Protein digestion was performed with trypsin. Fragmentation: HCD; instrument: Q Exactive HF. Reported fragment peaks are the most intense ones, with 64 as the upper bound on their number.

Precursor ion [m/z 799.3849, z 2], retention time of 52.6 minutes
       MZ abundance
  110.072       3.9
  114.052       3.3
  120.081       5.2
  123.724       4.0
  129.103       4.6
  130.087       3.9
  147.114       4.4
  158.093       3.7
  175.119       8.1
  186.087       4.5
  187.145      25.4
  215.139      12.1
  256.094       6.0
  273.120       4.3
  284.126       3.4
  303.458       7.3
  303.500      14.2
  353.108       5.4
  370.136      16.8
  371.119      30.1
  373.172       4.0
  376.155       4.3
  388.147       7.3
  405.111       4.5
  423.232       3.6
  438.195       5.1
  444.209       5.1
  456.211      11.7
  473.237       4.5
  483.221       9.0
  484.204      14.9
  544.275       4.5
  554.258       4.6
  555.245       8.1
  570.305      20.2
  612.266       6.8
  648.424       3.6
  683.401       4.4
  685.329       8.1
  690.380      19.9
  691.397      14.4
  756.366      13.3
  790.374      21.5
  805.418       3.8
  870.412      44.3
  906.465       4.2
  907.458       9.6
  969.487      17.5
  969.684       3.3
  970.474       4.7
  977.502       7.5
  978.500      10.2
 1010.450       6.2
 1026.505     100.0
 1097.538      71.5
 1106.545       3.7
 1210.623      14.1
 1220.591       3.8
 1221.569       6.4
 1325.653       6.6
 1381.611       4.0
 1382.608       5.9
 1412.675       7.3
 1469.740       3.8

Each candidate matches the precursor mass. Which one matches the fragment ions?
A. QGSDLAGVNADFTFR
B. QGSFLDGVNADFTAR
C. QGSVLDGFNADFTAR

The answer is QGSDLAGVNADFTFR, option A.

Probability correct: 99%
Ions assigned: y1 (175.12) | y3 (423.23) | y4 (570.31) | y5 (685.33) | y6 (756.37) | y7 (870.41) | y8 (969.49) | y9 (1026.51) | y10 (1097.54) | y11 (1210.62) | y12 (1325.65) | y13 (1412.68) | b2 (186.09) | b3 (273.12) | b4 (388.15) | b3-17 (256.09) | b4-18 (370.14) | b4-17 (371.12) | b5-18 (483.22) | b5-17 (484.20) | b6-18 (554.26) | b6-17 (555.25) | b7-17 (612.27) | b11-18 (1010.45) | a2 (158.09) | precursor-18^2 (790.37) | int(GSDL) (373.17) | F immonium (120.08)